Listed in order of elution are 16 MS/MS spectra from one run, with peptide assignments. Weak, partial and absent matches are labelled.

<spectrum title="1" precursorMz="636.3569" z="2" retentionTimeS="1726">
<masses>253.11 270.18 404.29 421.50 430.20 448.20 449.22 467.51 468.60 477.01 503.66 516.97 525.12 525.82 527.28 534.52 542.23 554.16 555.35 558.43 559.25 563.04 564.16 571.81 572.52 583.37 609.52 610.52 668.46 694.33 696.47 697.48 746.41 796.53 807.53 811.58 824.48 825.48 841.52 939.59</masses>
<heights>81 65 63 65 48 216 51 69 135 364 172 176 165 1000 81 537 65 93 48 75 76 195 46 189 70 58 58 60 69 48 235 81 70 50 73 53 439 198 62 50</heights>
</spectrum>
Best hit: LRQKGLQKN(deam)GE
P(correct): 0.90
Mods: deamidation on N9
Molecular formula: C53H94N18O18
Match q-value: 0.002
Protein's organism: Schizosaccharomyces pombe
Order not shown by the fragments: L1-R2, Q3-K4
Peak labels:
448.20 y4
746.41 y7
270.18 b2
583.37 b5
696.47 b6
824.48 b7
477.01 b8++
534.52 b9++
563.04 b10++
430.20 y4-H2O
559.25 y5-NH3
253.11 b2-NH3
807.53 b7-NH3
668.46 a6
796.53 a7
449.22 y4 isotope
697.48 b6 isotope
825.48 b7 isotope

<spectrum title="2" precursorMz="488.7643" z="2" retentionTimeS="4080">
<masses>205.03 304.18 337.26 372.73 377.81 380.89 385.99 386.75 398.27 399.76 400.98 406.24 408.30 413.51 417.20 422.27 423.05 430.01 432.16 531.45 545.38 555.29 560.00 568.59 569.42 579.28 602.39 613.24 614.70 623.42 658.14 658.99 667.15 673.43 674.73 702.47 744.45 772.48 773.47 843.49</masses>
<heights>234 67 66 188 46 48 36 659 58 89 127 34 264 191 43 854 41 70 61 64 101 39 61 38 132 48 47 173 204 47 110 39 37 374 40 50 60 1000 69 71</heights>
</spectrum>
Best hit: RQLFGAVAD
P(correct): 0.99
Mods: none
Molecular formula: C43H69N13O13
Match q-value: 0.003
Protein's organism: Schizosaccharomyces pombe
Specificity: one end was not made by the enzyme
Order not shown by the fragments: R1-L3
Peak labels:
205.03 y2
304.18 y3
432.16 y5
579.28 y6
398.27 b3
545.38 b4
602.39 b5
673.43 b6
772.48 b7
386.75 b7++
843.49 b8
422.27 b8++
744.45 a7
773.47 b7 isotope

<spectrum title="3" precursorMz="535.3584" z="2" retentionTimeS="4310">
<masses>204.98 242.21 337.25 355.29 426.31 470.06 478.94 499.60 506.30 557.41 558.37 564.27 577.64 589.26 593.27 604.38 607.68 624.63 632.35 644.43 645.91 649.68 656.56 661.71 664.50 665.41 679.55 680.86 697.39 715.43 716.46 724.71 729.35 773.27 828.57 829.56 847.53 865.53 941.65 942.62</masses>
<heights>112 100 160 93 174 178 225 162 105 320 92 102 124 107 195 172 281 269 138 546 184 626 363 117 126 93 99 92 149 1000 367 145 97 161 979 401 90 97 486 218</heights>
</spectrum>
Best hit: KLIASGVIRL
P(correct): 0.99
Mods: none
Molecular formula: C49H92N14O12
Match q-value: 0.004
Protein's organism: Schizosaccharomyces pombe
Specificity: one end was not made by the enzyme
Order not shown by the fragments: G6-R9
Peak labels:
557.41 y5
644.43 y6
715.43 y7
828.57 y8
941.65 y9
242.21 b2
355.29 b3
426.31 b4
470.06 b9++
337.25 b3-H2O
558.37 y5 isotope
716.46 y7 isotope
829.56 y8 isotope
942.62 y9 isotope

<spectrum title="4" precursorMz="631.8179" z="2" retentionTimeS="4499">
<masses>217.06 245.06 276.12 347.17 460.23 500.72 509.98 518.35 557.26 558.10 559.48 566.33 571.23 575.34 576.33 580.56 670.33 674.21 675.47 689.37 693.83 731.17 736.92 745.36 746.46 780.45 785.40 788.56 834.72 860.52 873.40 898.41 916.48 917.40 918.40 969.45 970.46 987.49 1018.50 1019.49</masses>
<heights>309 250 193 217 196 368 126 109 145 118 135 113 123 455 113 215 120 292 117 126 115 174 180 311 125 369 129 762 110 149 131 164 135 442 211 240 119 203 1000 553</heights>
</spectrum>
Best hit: MLTGDAVDIAKE
P(correct): 0.99
Mods: none
Molecular formula: C53H91N13O20S
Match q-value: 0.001
Protein's organism: Schizosaccharomyces pombe
Specificity: one end was not made by the enzyme
Order not shown by the fragments: K11-E12
Peak labels:
276.12 y2
347.17 y3
460.23 y4
575.34 y5
674.21 y6
745.36 y7
860.52 y8
917.40 y9
1018.50 y10
509.98 y10++
566.33 y11++
245.06 b2
518.35 b5
916.48 b9
987.49 b10
500.72 y10-H2O++
571.23 b6-H2O
670.33 b7-H2O
785.40 b8-H2O
898.41 b9-H2O
969.45 b10-H2O
217.06 a2
557.26 y5-H2O or y11-H2O++
576.33 y5 isotope
746.46 y7 isotope
918.40 y9 isotope
970.46 b10-H2O isotope
1019.49 y10 isotope

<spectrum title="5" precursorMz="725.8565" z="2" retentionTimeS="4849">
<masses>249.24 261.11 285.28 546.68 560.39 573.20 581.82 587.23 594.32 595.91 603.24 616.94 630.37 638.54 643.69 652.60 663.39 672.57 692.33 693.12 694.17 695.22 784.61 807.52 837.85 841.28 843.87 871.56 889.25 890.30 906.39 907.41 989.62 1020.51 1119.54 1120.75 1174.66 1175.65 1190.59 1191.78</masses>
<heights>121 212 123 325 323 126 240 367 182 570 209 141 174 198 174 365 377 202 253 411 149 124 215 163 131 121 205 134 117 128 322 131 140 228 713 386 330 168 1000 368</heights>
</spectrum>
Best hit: LYGKN(deam)DDVNVALE
P(correct): 0.90
Mods: deamidation on N5
Molecular formula: C63H99N15O24
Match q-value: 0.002
Protein's organism: Schizosaccharomyces pombe
Order not shown by the fragments: L1-Y2, G3-D6, D7-V8
Peak labels:
261.11 y2
1174.66 y11
692.33 b6
906.39 b8
1020.51 b9
1119.54 b10
1190.59 b11
595.91 b11++
652.60 b12++
249.24 a2
560.39 b10++ or b5-NH3
907.41 b8 isotope
1175.65 y11 isotope
1191.78 b11 isotope

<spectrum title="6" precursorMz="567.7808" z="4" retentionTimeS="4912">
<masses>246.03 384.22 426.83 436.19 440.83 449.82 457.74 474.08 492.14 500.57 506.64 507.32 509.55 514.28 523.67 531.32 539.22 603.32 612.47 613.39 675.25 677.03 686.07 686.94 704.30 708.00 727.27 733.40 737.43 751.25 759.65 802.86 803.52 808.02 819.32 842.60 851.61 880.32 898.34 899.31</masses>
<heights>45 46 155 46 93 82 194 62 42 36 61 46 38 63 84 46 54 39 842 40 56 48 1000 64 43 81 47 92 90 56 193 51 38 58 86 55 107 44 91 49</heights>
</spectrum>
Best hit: AGVHAMPSFFLYKN(deam)GEKIEE
P(correct): 0.95
Mods: deamidation on N14
Molecular formula: C104H154N24O31S
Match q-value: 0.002
Protein's organism: Schizosaccharomyces pombe
Order not shown by the fragments: A1-A5, P7-S8, L11-K13, G15-E20
Peak labels:
704.30 y6
819.32 y7
612.47 y10++
686.07 y11++
457.74 y11+++
759.65 y12++
851.61 y14++
436.19 b5
751.25 b8
898.34 b9
449.82 b9++
523.67 b10++
880.32 b9-H2O
440.83 b9-H2O++
708.00 b19+++ or y18-H2O+++
733.40 b8-H2O or y19+++
899.31 b9 isotope

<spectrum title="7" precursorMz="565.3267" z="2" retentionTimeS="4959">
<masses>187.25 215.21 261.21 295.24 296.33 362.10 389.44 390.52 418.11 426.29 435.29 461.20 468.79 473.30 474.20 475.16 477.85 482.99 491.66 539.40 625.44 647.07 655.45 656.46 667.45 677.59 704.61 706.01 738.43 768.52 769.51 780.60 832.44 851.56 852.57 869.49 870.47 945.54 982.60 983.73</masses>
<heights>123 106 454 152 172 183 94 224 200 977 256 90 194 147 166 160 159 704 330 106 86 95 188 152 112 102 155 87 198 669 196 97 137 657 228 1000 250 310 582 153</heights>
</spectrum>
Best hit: IALKNN(deam)ITLE
P(correct): 0.60
Competing matches: IALKN(deam)NITLE (prob. 0.40)
Protein's organism: Schizosaccharomyces pombe
Peak labels (best match):
261.21 y2
362.10 y3
832.44 y7
945.54 y8
473.30 y8++
426.29 b4
655.45 b6
768.52 b7
869.49 b8
435.29 b8++
982.60 b9
851.56 b8-H2O
769.51 b7 isotope
852.57 b8-H2O isotope
870.47 b8 isotope
983.73 b9 isotope

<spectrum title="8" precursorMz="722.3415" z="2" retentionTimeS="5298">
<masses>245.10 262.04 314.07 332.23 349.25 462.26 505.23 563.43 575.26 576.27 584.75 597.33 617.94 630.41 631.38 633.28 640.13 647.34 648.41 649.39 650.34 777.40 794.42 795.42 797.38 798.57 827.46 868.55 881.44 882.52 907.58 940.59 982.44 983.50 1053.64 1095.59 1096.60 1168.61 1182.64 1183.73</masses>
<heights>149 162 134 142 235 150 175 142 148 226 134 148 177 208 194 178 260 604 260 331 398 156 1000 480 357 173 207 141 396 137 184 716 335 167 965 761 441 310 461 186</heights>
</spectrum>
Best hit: AKNFN(deam)AFSTLSNE
P(correct): 0.85
Competing matches: AKN(deam)FNAFSTLSNE (prob. 0.10)
Mods: deamidation on N5
Molecular formula: C63H94N16O23
Protein's organism: Schizosaccharomyces pombe
Order not shown by the fragments: A1-N3, N12-E13
Peak labels (best match):
262.04 y2
349.25 y3
462.26 y4
563.43 y5
650.34 y6
797.38 y7
868.55 y8
983.50 y9
314.07 b3
576.27 b5
647.34 b6
794.42 b7
881.44 b8
982.44 b9
1095.59 b10
1182.64 b11
245.10 y2-NH3
332.23 y3-NH3
633.28 y6-NH3
630.41 b6-NH3
777.40 b7-NH3
648.41 b6 isotope
795.42 b7 isotope
798.57 y7 isotope
882.52 b8 isotope
1096.60 b10 isotope
1183.73 b11 isotope

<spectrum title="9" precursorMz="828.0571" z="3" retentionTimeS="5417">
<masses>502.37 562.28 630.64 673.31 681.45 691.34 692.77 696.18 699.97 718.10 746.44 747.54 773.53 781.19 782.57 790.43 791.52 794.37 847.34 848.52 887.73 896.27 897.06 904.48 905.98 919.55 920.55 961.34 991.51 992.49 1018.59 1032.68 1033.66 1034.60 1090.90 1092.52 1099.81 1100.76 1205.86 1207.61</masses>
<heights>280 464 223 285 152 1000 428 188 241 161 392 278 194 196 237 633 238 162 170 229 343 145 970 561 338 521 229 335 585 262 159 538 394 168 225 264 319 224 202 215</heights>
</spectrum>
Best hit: KFLIQSMAIGDADTSNVENYHE
P(correct): 0.99
Mods: none
Molecular formula: C107H164N28O38S
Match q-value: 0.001
Protein's organism: Schizosaccharomyces pombe
Specificity: one end was not made by the enzyme
Order not shown by the fragments: K1-I4, Q5-M7, G10-A12, N19-Y20, H21-E22
Peak labels:
562.28 y4
691.34 y5
790.43 y6
904.48 y7
991.51 y8
1092.52 y9
1207.61 y10
782.57 y14++
502.37 b4
848.52 b7
919.55 b8
1032.68 b9
696.18 b13++
746.44 b14++
847.34 b16++
961.34 b18++
1099.81 b20++
673.31 y5-H2O
781.19 b15-H2O++
887.73 b17-H2O++
791.52 y6 isotope
920.55 b8 isotope
992.49 y8 isotope
1033.66 b9 isotope

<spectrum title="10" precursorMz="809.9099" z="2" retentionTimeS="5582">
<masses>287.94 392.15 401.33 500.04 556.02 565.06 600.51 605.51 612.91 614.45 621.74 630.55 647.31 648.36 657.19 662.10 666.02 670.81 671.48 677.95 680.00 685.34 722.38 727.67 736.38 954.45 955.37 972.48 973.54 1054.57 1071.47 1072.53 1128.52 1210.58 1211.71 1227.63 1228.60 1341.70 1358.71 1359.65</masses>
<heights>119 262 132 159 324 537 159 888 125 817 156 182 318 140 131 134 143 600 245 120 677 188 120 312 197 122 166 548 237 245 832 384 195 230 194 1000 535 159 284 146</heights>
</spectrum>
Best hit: QIRN(deam)GDSSIVGVMIE
P(correct): 0.98
Mods: deamidation on N4
Molecular formula: C67H115N19O25S
Protein's organism: Schizosaccharomyces pombe
Order not shown by the fragments: Q1-D6, S7-I9
Peak labels:
392.15 y3
647.31 y6
685.34 b6
972.48 b9
1071.47 b10
1128.52 b11
565.06 b11++
1227.63 b12
614.45 b12++
1358.71 b13
680.00 b13++
736.38 b14++
954.45 b9-H2O
955.37 b9-NH3
1054.57 b10-NH3
1210.58 b12-NH3
1341.70 b13-NH3
648.36 y6 isotope
973.54 b9 isotope
1072.53 b10 isotope
1211.71 b12-NH3 isotope
1228.60 b12 isotope

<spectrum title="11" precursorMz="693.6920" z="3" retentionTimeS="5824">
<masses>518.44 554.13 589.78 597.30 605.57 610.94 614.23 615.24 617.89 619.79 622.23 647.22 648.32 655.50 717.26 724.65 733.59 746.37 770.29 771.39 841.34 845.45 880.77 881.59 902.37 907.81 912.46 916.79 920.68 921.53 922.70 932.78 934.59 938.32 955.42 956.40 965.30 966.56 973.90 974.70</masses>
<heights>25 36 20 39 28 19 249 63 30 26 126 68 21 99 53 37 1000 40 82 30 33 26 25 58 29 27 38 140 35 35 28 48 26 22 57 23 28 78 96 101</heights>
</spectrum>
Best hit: (+26)-LVDWGKAVASANARPPTADN
P(correct): 0.80
Competing matches: another sequence or form (prob. 0.20)
Peak labels:
614.23 y6
841.34 y8
955.42 y9
597.30 b5
966.56 b9
619.79 b12++
655.50 b13++
733.59 b14++
916.79 b18++
973.90 b19++
770.29 y7 or y16++
615.24 y6 isotope
956.40 y9 isotope

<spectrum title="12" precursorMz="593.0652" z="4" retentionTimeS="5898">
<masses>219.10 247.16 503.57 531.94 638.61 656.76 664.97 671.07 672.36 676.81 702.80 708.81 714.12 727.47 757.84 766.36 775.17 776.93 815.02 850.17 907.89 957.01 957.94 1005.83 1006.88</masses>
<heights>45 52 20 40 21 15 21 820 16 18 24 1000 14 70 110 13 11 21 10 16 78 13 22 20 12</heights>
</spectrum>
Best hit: VFLPVDFVTADKFDKDAKVGSA
P(correct): 0.90
Mods: none
Molecular formula: C110H169N25O33
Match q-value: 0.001
Protein's organism: Schizosaccharomyces pombe
Specificity: one end was not made by the enzyme
Order not shown by the fragments: P4-V5, F7-D16, A17-A22
Peak labels:
531.94 y6
907.89 y17++
1005.83 y19++
708.81 y20+++
757.84 y21+++
247.16 b2
671.07 b6
219.10 a2

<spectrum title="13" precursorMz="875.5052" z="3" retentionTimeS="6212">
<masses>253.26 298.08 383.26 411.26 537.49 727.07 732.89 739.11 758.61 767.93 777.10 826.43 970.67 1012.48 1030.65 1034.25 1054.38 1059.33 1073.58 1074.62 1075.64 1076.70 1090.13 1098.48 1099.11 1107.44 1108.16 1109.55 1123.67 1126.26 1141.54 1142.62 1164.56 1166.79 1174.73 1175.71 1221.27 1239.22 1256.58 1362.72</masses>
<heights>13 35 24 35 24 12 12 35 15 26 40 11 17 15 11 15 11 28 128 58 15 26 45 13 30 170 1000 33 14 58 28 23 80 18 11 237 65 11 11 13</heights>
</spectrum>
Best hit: IAIIPGGGLGAKTLSTTPFVQQVVKE
P(correct): 0.90
Mods: none
Molecular formula: C120H202N30O35
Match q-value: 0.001
Protein's organism: Schizosaccharomyces pombe
Specificity: one end was not made by the enzyme
Order not shown by the fragments: I1-I3, G6-T17, P18-E26
Peak labels:
1073.58 y9
1059.33 y21++
1107.44 y22++
1164.56 y23++
298.08 b3
411.26 b4
383.26 a4
1074.62 y9 isotope

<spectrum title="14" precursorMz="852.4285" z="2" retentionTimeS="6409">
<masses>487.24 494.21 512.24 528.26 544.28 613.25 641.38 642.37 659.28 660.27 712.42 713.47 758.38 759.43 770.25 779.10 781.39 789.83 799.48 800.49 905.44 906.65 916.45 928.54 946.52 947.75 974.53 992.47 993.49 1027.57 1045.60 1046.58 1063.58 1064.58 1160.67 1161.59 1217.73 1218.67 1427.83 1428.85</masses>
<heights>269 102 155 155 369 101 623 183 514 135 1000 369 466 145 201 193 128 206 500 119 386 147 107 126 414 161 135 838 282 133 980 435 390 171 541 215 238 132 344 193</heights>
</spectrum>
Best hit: ADAAKALASFVN(deam)GPIEE
P(correct): 0.99
Mods: deamidation on N12
Molecular formula: C75H118N18O27
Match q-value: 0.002
Protein's organism: Schizosaccharomyces pombe
Order not shown by the fragments: A1-A6, P14-I15
Peak labels:
487.24 y4
544.28 y5
659.28 y6
758.38 y7
905.44 y8
992.47 y9
1063.58 y10
528.26 b6
641.38 b7
712.42 b8
799.48 b9
946.52 b10
1045.60 b11
1160.67 b12
1217.73 b13
1427.83 b15
779.10 b16++
974.53 y9-H2O
781.39 b9-H2O
928.54 b10-H2O
1027.57 b11-H2O
642.37 b7 isotope
660.27 y6 isotope
713.47 b8 isotope
800.49 b9 isotope
993.49 y9 isotope
1046.58 b11 isotope
1064.58 y10 isotope
1161.59 b12 isotope
1218.67 b13 isotope
1428.85 b15 isotope

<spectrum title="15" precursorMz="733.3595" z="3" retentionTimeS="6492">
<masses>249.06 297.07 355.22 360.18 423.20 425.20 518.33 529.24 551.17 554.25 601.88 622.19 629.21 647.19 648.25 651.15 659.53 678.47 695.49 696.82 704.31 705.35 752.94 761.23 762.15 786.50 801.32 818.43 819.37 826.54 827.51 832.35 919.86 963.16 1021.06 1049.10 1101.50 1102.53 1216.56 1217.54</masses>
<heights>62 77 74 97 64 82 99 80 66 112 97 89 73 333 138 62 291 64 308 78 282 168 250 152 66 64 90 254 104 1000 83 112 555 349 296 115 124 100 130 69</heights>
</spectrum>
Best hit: TGDSWFN(deam)GLQMKLPAGAKFE
P(correct): 0.95
Mods: deamidation on N7
Molecular formula: C100H148N24O30S
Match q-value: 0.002
Protein's organism: Schizosaccharomyces pombe
Order not shown by the fragments: G2-D3, G8-Q10, M11-K12, G16-A17, K18-E20
Peak labels:
423.20 y3
551.17 y5
622.19 y6
360.18 y7++
832.35 y8
695.49 y13++
752.94 y14++
826.54 y15++
919.86 y16++
963.16 y17++
1049.10 y19++
554.25 b10++
529.24 b5-H2O

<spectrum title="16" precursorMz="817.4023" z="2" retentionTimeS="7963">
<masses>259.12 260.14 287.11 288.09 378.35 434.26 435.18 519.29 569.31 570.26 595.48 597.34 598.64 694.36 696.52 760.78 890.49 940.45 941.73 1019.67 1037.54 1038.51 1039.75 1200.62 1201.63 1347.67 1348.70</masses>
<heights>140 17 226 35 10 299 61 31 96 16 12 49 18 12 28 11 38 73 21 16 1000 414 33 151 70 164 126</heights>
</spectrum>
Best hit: (+26)-LFFYPPFTTMSKE
P(correct): 0.60
Competing matches: another sequence or form (prob. 0.40)
Peak labels:
696.52 y6
940.45 y8
1037.54 y9
519.29 y9++
1200.62 y10
1347.67 y11
287.11 b2
434.26 b3
597.34 b4
694.36 b5
569.31 a4
259.12 a2 or y2-NH3
435.18 b3 isotope
1038.51 y9 isotope
1201.63 y10 isotope
1348.70 y11 isotope

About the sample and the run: Sample: Schizosaccharomyces pombe OY26. Sample details: strain: oy26; material: whole cell lysate; extract: in-gel digest with GluC. Protease for the digest: Glu-C. Instrument: LTQ Orbitrap Elite; fragmentation: CID. The fragment scans are low resolution (about ±0.5 m/z).